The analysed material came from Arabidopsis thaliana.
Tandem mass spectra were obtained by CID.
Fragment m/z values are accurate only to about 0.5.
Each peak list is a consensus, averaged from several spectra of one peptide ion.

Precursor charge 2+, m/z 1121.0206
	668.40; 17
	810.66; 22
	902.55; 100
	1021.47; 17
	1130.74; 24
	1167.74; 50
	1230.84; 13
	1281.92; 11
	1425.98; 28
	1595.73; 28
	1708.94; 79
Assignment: AEELQNLM(+15.99)EQDYDIGSTIR 0.60
Peak identities: b14 (1708.94), y10 (1167.74), b13 (1595.73), b6-NH3 (668.40), y17++ or y9-H2O (1021.47)